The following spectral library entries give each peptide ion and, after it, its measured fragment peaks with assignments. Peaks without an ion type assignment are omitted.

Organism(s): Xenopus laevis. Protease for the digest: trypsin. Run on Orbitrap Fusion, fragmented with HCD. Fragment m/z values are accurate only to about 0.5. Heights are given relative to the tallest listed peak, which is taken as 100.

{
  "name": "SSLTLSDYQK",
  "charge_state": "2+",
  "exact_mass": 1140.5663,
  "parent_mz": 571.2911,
  "ions": [[129.07, 100, "y1-H2O"], [136.21, 83, "Y immonium"], [146.98, 57, "a2 or y1"], [175.13, 53, "b2"], [260.14, 63, "a3"], [270.05, 49, "b3-H2O"], [438.29, 34, "y3"], [553.26, 50, "y4"], [640.32, 33, "y5"], [753.40, 52, "y6"], [854.40, 63, "y7"], [967.42, 20, "y8"]]
}
Match probability: 0.99

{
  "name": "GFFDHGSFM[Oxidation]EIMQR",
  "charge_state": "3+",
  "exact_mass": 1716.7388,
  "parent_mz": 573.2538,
  "ions": [[120.19, 46, "F immonium"], [175.10, 29, "y1"], [177.03, 79, "a2"], [205.11, 14, "b2"], [286.11, 10, "y2-NH3"], [303.19, 17, "y2"], [352.10, 6, "b3"], [434.17, 100, "y3"], [435.27, 16, "y3 isotope"], [547.22, 39, "y4"], [548.22, 10, "y4 isotope"], [626.43, 10, "y10^2"], [676.34, 47, "y5"], [677.22, 17, "y5 isotope"], [748.22, 27, "b7"], [757.38, 14, "y12^2"], [823.48, 10, "y6"], [877.33, 19, "b8-H2O"], [895.36, 30, "b8"], [896.36, 15, "b8 isotope"], [1042.41, 9, "b9"], [1114.39, 11, "y9"], [1171.46, 12, "b10"], [1172.30, 9, "b10 isotope"]]
}
Match probability: 0.99

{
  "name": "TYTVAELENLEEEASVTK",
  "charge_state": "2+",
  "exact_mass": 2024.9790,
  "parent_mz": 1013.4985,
  "ions": [[129.11, 79, "y1-H2O"], [237.17, 93, "a2"], [265.24, 40, "b2"], [348.08, 86, "b3-H2O"], [366.06, 35, "b3"], [434.28, 46, "y4"], [465.09, 33, "b4"], [634.18, 41, "y6"], [763.39, 32, "y7"], [781.25, 100, "y14^2"], [892.26, 49, "y8"], [1119.58, 35, "y10"], [1248.58, 53, "y11"], [1361.65, 50, "y12"], [1362.63, 42, "y12 isotope"], [1561.77, 40, "y14"]]
}
Match probability: 0.99

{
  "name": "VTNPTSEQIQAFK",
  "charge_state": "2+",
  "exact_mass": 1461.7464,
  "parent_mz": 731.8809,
  "ions": [[129.06, 78, "y1-H2O"], [147.11, 44, "y1"], [173.16, 27, "a2"], [183.13, 42, "b2-H2O"], [201.15, 26, "b2"], [294.21, 28, "y2"], [297.09, 25, "b3-H2O"], [365.23, 28, "y3"], [423.22, 24, "y7-H2O^2"], [493.28, 41, "y4"], [575.28, 51, "y10^2"], [606.48, 33, "y5"], [863.35, 28, "y7"], [950.48, 47, "y8"], [1051.46, 41, "y9"], [1130.67, 14, "y10-H2O"], [1148.56, 100, "y10"], [1149.53, 83, "y10 isotope"], [1262.59, 13, "y11"], [1263.77, 11, "y11 isotope"]]
}
Match probability: 0.99